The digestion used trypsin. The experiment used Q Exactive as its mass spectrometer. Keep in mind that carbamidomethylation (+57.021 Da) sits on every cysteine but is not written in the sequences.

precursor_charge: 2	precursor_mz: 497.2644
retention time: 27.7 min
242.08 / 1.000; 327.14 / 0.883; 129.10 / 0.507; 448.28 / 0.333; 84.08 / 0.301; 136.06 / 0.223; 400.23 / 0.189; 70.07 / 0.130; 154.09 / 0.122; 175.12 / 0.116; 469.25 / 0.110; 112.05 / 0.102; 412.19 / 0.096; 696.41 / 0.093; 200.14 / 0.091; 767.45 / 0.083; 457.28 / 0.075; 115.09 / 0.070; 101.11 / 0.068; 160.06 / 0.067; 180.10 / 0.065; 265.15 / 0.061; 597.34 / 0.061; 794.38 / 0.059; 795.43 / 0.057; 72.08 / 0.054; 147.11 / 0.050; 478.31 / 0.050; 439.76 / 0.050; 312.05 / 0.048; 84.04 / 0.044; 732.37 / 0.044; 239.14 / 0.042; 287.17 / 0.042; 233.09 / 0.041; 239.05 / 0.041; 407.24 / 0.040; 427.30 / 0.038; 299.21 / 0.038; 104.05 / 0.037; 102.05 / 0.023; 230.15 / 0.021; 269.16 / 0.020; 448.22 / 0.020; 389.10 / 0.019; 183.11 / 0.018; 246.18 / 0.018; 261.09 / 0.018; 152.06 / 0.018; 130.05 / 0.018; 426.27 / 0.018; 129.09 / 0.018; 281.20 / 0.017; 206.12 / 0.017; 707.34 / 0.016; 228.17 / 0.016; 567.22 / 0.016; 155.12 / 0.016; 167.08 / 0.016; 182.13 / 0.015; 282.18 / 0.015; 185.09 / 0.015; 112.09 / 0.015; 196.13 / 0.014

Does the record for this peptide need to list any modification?
Yes, it bears phosphorylation on S5.

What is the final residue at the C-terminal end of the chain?
Arginine, written R.

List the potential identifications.
- KAVKS(ph)PQR (0.99)

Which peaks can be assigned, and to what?
70.07 → Imm-P
72.08 → Imm-V
84.04 → Imm-Q-NH3
84.08 → Imm-K-NH3
101.11 → a1
112.09 → Imm-R-NH3
175.12 → y1
182.13 → b2-H2O
183.11 → b2-NH3
200.14 → b2
281.20 → b3-H2O
282.18 → b3-NH3
299.21 → b3
400.23 → y3
427.30 → b4
448.28 → parent-H3PO4 2+
469.25 → y4-H3PO4
567.22 → y4
597.34 → y5-H3PO4
696.41 → y6-H3PO4
767.45 → y7-H3PO4
794.38 → y6

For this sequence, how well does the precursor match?
m/z calculated: 497.2657. Resulting error: -2.6 ppm.